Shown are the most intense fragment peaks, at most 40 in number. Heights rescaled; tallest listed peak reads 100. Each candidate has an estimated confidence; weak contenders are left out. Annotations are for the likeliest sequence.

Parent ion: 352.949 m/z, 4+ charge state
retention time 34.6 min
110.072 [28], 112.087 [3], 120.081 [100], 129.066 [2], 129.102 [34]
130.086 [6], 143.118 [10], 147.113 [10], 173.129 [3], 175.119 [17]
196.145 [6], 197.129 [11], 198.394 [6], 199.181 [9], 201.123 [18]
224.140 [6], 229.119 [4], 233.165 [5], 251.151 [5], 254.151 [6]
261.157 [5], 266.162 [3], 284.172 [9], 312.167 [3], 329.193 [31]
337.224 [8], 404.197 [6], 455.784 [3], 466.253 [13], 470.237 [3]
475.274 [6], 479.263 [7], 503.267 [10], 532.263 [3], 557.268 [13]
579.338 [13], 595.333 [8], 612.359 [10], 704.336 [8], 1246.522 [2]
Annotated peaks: y1 at 175.119 | y3 at 329.193 | y4 at 466.253 | y5 at 579.338 | b3 at 404.197 | b4 at 503.267 | y3-17 at 312.167 | b2-18^2 at 120.081 | a4 at 475.274 | internal DI-28 at 201.123 | internal DI at 229.119 | internal LH at 251.151 | internal DILH at 479.263 | immonium H at 110.072 | immonium R-17 at 112.087
Peptide candidates:
1) KQM(ox)VVDILHPGR: high, 99%
PTMs: oxidation on M3
Explained intensity: 58%
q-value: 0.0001
Organism: Schistosoma mansoni
Neutral mass: 1407.767 Da
Residues whose order the peaks leave open: K1-M3, V5-I7, P10-G11

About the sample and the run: This sample is of Schistosoma mansoni origin. Recorded for this sample: material: esophageal fragment; time: adult, 45 days after mouse infection. The proteins were cleaved with trypsin.